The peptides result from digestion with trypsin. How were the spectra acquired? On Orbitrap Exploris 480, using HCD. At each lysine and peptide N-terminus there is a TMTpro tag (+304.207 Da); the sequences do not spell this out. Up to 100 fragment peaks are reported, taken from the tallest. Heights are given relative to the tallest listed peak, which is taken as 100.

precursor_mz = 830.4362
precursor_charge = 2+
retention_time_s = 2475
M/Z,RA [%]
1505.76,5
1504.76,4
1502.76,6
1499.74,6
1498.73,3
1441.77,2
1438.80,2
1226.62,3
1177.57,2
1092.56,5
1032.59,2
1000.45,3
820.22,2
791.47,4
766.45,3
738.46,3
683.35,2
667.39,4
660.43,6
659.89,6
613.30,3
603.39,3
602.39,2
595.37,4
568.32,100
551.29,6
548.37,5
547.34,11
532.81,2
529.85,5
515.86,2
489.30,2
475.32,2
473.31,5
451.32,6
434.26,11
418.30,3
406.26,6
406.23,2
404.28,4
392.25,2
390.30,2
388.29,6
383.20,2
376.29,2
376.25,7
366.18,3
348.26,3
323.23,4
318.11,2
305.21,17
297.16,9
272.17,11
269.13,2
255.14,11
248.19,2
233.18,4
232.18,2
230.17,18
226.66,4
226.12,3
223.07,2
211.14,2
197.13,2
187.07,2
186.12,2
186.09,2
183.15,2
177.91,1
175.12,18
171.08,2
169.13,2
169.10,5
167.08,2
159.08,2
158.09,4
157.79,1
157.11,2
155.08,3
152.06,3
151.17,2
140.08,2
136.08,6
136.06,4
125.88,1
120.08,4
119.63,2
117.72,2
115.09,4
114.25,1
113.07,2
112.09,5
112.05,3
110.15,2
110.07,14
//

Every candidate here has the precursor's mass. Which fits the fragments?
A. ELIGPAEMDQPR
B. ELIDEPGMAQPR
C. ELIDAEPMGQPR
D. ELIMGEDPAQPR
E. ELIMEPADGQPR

D. Count the b and y ions that match: 7 for A, 7 for B, 7 for C, 11 for D and 8 for E.

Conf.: 0.99
Assigned peaks: 112.09 imm R-NH3; 157.11 y1-H2O; 158.09 y1-NH3; 159.08 int(GE-CO); 169.10 int(PA); 175.12 y1; 187.07 int(GE); 226.12 int(QP); 255.14 y2-NH3; 272.17 y2; 297.16 int(PAQ); 305.21 whole tag; 318.11 int(MGE); 383.20 y3-NH3; 406.26 a1; 434.26 b1; 547.34 b2; 551.29 y5-NH3; 568.32 y5; 660.43 b3; 683.35 y6; 791.47 b4; 1000.45 y9; 1092.56 b7; 1226.62 y11